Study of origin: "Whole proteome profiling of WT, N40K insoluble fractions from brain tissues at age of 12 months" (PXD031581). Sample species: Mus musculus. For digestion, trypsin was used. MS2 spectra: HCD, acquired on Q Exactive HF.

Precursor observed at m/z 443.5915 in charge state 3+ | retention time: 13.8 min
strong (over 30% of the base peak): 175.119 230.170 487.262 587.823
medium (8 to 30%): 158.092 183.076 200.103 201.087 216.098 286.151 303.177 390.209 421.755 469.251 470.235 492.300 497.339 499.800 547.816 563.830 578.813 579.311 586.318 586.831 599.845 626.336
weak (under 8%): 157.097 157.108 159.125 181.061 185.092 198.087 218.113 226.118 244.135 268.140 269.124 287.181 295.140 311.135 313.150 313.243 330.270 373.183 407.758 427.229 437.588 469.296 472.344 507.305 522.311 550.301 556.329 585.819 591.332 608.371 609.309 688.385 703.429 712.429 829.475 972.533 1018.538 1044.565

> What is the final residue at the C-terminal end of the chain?
It is arginine (R).

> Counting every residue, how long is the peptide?
Number of residues: 9.

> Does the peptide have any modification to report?
Yes, this peptide carries acetylation on the N-terminus and a TMT 6/10/11-plex tag on K4.

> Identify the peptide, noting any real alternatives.
(+42.01)-ASQK(+229.16)RPSQR
Confidence: 0.99

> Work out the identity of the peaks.
157.10 → internal PS-CO
157.11 → y1-H2O
158.09 → y1-NH3
175.12 → y1
183.08 → b2-H2O
185.09 → internal PS
198.09 → internal SQ-H2O
201.09 → b2
216.10 → internal SQ
230.17 → cleaved tag
244.14 → y4 2+
286.15 → y2-NH3
295.14 → internal PSQ-H2O
303.18 → y2
311.14 → b3-H2O
313.15 → internal PSQ
373.18 → y3-NH3
390.21 → y3
421.76 → b5 2+
437.59 → parent-H2O 3+
469.25 → y4-H2O
470.24 → y4-NH3
487.26 → y4
492.30 → y6-NH3 2+
556.33 → y7-NH3 2+
599.85 → y8-NH3 2+
626.34 → y5-NH3

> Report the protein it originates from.
Myelin basic protein (Mbp, P04370), residues 135 to 143.

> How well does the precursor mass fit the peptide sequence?
Calculated m/z: 443.5914; error: +0.3 ppm.

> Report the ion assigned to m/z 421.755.
The identity of the m/z 421.755 peak is b5 2+: the first 5 residues (ASQKR), charge 2+.

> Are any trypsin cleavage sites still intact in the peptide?
The missed-cleavage count is 1, with no cut after K4.